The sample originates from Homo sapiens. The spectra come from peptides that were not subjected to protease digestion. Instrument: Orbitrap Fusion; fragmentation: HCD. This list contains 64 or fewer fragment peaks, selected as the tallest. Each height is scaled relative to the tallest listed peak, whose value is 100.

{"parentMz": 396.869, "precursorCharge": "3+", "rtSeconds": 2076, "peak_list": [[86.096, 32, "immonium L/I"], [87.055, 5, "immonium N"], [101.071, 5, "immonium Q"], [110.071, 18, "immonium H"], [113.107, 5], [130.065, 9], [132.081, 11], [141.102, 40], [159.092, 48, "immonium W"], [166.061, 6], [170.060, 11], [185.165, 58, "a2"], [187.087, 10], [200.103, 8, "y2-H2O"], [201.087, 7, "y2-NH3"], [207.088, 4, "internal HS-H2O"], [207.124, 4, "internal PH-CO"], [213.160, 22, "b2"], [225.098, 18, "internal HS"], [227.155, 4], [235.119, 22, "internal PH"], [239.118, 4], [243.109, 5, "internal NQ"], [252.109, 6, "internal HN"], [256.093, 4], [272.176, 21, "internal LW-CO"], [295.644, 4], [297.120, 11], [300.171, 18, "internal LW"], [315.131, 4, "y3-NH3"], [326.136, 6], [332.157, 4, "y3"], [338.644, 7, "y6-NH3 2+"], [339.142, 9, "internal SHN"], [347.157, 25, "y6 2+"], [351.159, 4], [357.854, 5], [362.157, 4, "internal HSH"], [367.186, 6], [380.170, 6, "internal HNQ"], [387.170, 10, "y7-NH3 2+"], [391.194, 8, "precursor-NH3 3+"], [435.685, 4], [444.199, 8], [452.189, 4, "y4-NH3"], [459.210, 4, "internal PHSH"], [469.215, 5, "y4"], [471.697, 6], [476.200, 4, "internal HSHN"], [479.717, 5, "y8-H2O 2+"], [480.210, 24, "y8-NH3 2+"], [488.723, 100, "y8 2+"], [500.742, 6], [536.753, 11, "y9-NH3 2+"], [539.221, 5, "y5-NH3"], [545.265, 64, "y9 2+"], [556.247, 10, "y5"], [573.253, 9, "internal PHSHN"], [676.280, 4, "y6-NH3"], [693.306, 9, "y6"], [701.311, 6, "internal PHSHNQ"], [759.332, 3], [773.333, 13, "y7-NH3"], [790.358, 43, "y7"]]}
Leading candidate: VLWPHSHNQA
Match probability: 99%
Modified residues: none
Elemental formula: C54H77N17O14
Calculated monoisotopic mass: 1187.5836 Da
Protein match: Protein EURL homolog (EURL, Q9NYK6)
Stretches of unproven order: N8-A10